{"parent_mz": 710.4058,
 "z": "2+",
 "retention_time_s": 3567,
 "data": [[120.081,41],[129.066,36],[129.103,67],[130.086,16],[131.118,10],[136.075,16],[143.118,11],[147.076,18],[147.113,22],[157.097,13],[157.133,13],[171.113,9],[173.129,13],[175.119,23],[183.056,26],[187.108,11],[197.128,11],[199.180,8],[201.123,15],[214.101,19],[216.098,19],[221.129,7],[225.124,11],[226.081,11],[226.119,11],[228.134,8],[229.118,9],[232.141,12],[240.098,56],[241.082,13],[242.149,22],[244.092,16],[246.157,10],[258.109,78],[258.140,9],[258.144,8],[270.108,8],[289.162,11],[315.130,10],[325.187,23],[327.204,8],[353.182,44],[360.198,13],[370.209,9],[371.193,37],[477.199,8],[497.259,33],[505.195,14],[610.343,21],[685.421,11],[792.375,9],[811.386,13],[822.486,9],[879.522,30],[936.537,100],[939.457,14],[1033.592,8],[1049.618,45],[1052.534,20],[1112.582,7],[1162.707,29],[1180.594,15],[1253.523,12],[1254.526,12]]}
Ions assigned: [(143.118, "internal-IG-CO"), (171.113, "internal-IG"), (175.119, "y1"), (228.134, "internal-IGG"), (232.141, "y2"), (240.098, "b2-H2O"), (241.082, "b2-NH3"), (242.149, "internal-QL"), (258.109, "b2"), (327.204, "internal-GGIV"), (353.182, "b3-H2O"), (360.198, "y3"), (371.193, "b3"), (497.259, "y4"), (610.343, "y5"), (879.522, "y8"), (936.537, "y9"), (1049.618, "y10"), (1162.707, "y11")]
Suggested sequence: EQLIGGIVIHQGR
ID confidence: 99%
Other candidates: none in contention
Mods: none
Formula: C62H106N20O18
Calculated mass: 1418.7994 Da
Mass error: -1.7 ppm
Share of listed intensity explained: 47%
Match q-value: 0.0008
Observed mass: 1418.797 Da

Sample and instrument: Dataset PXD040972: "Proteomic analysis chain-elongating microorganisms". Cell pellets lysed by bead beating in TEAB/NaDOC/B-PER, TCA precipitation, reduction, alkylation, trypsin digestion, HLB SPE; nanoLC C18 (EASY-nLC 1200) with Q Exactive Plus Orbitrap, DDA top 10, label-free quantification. Conditions of this sample: organism: Clostridium kluyveri-dominated enrichment culture; material: cell pellet; medium: mineral medium. enzyme=trypsin. Fragment ions were generated by HCD.